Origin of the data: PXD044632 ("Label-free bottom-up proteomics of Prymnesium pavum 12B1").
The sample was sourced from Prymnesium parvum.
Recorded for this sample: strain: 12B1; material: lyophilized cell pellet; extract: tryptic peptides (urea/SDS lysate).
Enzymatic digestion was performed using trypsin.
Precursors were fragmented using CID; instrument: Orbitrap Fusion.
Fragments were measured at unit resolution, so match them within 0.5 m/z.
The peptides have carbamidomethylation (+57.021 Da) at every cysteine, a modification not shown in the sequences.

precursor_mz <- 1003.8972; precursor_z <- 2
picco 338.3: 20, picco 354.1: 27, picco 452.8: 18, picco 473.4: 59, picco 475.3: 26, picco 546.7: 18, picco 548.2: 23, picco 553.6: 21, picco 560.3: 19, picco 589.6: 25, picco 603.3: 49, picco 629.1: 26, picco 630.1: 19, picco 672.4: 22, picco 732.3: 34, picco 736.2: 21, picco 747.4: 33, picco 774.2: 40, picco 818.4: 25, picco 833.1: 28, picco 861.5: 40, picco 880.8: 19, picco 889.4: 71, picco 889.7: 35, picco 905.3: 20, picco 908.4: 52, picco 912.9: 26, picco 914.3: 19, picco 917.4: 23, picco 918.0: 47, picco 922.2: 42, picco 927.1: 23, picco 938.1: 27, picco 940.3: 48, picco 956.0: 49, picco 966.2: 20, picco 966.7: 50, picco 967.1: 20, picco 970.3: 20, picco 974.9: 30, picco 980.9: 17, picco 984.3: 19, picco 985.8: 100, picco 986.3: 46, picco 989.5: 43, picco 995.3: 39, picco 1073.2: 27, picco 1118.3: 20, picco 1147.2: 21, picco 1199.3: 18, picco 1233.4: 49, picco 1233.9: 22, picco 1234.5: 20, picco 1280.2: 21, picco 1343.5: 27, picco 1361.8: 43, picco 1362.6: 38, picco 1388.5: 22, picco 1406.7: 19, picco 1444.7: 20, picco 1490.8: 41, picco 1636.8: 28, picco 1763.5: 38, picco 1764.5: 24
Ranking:
- GNDDDEKDEEEEETQPK (confidence 99%)
Modified residues: none | Molecular formula: C78H119N21O41 | Monoisotopic mass: 2005.7872 Da | Matched intensity: 28% | From protein: HMG box domain-containing protein (AB1Y20_011302, A0AB34INW2) | Protein positions: 358-374 | Taxon: Prymnesium parvum | Measured neutral mass: 2005.780 Da | Residues whose order the peaks leave open: G1-D5, P16-K17
Peak assignments: 889.4: b8 | 473.4: y4 | 1233.4: y10 | 1361.8: y11 | 989.5: y8 | 1490.8: y12 | 774.2: b7 | 995.3: precursor-H2O 2+ | 1763.5: b15 | 1362.6: y11 iso1 | 629.1: b6-NH3 | 818.4: b14 2+ | 1764.5: b15 iso1 | 1388.5: b12-NH3